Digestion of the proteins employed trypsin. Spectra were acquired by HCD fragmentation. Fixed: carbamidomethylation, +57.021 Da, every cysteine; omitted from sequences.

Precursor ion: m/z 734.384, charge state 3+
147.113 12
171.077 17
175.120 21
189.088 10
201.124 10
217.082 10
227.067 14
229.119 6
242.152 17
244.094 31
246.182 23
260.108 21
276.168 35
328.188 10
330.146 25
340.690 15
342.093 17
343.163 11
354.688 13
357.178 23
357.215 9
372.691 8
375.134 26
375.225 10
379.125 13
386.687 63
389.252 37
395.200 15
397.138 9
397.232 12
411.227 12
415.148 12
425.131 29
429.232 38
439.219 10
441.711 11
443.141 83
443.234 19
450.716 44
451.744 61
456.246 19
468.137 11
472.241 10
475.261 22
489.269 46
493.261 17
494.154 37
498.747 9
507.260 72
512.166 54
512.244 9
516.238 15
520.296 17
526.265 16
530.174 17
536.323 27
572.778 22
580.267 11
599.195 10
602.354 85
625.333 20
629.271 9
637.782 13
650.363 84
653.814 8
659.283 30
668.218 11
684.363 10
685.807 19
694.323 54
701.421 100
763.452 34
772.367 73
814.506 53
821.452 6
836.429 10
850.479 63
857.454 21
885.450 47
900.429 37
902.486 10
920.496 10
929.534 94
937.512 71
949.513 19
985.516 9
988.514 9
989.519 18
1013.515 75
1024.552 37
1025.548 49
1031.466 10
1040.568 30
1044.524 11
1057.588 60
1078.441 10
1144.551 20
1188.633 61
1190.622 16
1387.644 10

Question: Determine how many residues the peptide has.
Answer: It has 18 residues.

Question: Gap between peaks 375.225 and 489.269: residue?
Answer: Gap of 114.044 observed, consistent with residue mass 114.043 for asparagine (N).

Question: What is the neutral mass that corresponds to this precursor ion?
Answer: 2200.130 Da, from (m/z − 1.00728) × 3.

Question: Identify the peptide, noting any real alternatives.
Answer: {"IPREEM(+15.99)LQMQDIVLNEVK": "99%"}

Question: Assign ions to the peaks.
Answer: 147.11 is y1, 246.18 is y2, 375.23 is y3, 489.27 is y4, 602.35 is y5, 701.42 is y6, 814.51 is y7, 929.53 is y8, 1057.59 is y9, 1188.63 is y10, 1044.52 is y17^2, 625.33 is b5, 772.37 is b6, 386.69 is b6^2, 885.45 is b7, 443.23 is b7^2, 1013.52 is b8, 507.26 is b8^2, 1144.55 is b9, 572.78 is b9^2, 1387.64 is b11, 694.32 is b11^2, 357.22 is y3-18, 472.24 is y4-17, 1040.57 is y9-17, 520.30 is y9-18^2, 175.12 is b3-18^2, 821.45 is b7-64, 949.51 is b8-64, 498.75 is b8-17^2, 685.81 is b11-17^2, 857.45 is a7, 985.52 is a8, 201.12 is int. DI-28, 229.12 is int. DI, 242.15 is int. LQ, 244.09 is int. QD, 260.11 is int. QM, 328.19 is int. DIV, 343.16 is int. NEV, 357.18 is int. QDI, 375.13 is int. MQD, 456.25 is int. QDIV, 512.24 is int. PREE, 659.28 is int. PREEM(+15.99)

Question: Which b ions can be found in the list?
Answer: b5, b6, b7, b8, b9 and b11.

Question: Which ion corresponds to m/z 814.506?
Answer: At m/z 814.506 the ion is y7, which denotes the last 7 residues (IVLNEVK), charge 1+.